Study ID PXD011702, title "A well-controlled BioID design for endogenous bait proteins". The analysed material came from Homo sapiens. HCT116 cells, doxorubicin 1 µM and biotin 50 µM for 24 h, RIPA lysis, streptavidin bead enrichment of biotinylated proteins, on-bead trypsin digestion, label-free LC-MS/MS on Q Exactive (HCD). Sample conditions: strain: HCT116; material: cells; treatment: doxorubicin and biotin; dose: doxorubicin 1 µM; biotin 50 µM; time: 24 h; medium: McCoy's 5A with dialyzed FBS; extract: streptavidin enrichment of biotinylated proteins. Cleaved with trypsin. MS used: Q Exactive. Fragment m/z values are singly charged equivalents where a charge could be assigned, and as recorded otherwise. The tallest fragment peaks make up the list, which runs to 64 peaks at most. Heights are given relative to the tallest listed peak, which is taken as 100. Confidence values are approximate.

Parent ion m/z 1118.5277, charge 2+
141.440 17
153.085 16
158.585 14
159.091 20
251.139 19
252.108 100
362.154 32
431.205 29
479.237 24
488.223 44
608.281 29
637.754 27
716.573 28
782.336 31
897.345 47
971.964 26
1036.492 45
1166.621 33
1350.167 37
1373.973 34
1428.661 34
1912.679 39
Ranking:
#1 HNQVESIFLSAIDMYGHQF [99%]
Explained intensity: 55% | Bond coverage: 9 of 18 | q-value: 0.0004 | Neutral mass: 2235.041 Da | Peptide ends: one end was not made by the enzyme
Interpreted peaks: 252.108 b_2, 362.154 b_3-H2O, 431.205 y_3, 479.237 b_4, 488.223 y_4, 608.281 b_5, 782.336 y_6, 897.345 y_7, 971.964 b_17 2+, 1428.661 y_12